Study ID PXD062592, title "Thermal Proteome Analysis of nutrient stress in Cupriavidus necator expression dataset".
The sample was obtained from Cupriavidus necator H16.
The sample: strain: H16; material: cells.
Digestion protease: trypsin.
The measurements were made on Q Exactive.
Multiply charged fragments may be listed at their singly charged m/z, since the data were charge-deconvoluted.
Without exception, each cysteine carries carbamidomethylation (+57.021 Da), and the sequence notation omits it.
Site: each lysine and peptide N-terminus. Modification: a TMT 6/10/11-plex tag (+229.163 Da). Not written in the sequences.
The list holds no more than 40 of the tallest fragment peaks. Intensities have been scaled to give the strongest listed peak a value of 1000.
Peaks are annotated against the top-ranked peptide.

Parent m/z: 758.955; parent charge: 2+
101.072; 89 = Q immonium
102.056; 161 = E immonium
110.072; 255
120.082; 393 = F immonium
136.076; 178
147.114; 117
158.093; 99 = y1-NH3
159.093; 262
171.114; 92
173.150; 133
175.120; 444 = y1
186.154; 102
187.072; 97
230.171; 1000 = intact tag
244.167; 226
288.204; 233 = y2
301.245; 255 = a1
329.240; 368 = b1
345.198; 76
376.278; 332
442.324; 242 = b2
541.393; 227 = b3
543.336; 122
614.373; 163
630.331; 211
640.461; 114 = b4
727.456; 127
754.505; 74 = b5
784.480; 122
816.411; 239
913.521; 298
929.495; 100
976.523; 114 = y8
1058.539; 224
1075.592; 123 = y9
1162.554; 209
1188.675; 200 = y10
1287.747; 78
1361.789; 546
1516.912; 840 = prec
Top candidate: VLVVNQAFELR, probability 99%
Modified residues: only the fixed ones; Elemental formula: C67[13C]4H118N17[15N]O18; Intensity explained: 54%; Backbone bonds with an ion: 7 of 10; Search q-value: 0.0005; Organism: Cupriavidus necator